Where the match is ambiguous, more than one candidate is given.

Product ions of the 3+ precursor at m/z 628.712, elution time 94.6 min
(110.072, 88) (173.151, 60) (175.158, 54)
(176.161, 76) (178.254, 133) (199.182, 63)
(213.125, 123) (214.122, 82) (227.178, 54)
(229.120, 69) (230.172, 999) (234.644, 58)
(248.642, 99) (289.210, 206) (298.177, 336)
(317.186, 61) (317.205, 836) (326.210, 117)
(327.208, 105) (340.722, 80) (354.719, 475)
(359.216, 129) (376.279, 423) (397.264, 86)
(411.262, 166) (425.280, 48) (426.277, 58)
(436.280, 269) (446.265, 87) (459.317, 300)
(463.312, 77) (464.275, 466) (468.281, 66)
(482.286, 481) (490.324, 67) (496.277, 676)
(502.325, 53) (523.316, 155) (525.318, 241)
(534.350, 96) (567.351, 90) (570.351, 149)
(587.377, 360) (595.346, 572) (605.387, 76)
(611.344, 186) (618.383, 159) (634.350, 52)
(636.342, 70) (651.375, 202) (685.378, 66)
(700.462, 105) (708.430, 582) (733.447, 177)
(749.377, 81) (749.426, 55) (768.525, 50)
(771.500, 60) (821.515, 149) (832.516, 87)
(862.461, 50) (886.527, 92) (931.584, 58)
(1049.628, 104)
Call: [TMT6plex]-EHVLILDAIQM[Oxidation]K[TMT6plex], very high, 99%
Modified residues: a TMT 6/10/11-plex tag on the N-terminus, oxidation on M11 and a TMT 6/10/11-plex tag on K12; Elemental formula: C79[13C]8H148N18[15N]2O23S; Calculated monoisotopic mass: 1883.0956 Da; Intensity explained: 55%; Bond coverage: 9 of 11; Species: Desulfitobacterium hafniense; Stretches of unproven order: L6-D7, A8-I9
Identified fragments: 110.072: imm H, 230.172: cleaved tag, 248.642: b2(2+), 298.177: b3(2+), 354.719: b4(2+), 359.216: b1, 376.279: y1, 411.262: b5(2+), 459.317: y2-CH4SO, 468.281: a2, 496.277: b2, 523.316: y2, 525.318: b7(2+), 567.351: a3, 587.377: y3-CH4SO, 595.346: b3, 634.350: y3-NH3, 651.375: y3, 700.462: y4-CH4SO, 708.430: b4, 771.500: y5-CH4SO, 821.515: b5, 886.527: y6-CH4SO, 1049.628: b7

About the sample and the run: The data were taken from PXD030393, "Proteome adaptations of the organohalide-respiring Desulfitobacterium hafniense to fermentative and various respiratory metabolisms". This one is from Desulfitobacterium hafniense DCB-2. The sample: strain: DCB-2; material: cells; extract: OFF-Gel peptide fraction; fraction: 05. Cleavage enzyme: trypsin. The instrument in this experiment was Orbitrap Fusion Lumos; ions were fragmented by HCD.